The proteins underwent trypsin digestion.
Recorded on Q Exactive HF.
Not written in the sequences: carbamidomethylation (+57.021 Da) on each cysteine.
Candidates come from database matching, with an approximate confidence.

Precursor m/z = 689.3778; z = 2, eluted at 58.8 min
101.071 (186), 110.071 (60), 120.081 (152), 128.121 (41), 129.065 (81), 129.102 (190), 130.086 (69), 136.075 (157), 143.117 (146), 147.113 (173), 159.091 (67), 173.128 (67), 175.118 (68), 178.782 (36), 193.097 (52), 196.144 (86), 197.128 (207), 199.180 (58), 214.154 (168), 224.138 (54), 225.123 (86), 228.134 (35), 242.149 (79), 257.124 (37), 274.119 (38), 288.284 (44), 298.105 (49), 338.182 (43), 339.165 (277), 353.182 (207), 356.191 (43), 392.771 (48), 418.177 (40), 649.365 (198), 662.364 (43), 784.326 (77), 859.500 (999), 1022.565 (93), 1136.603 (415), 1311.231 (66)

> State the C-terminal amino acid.
Arginine, symbol R.

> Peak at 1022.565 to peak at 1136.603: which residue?
The observed gap, 114.038, agrees with the residue mass of asparagine (N), 114.043.

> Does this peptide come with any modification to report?
No, none.

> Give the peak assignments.
175.118 = y1 | 649.365 = y5 | 859.500 = y7 | 1022.565 = y8 | 1136.603 = y9 | 242.149 = b2 | 356.191 = b3 | 224.138 = b2-H2O | 225.123 = b2-NH3 | 338.182 = b3-H2O | 339.165 = b3-NH3 | 101.071 = a1 | 214.154 = a2 | 228.134 = int IN | 136.075 = imm Y

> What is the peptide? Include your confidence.
1. QINYPLPYITR | 99%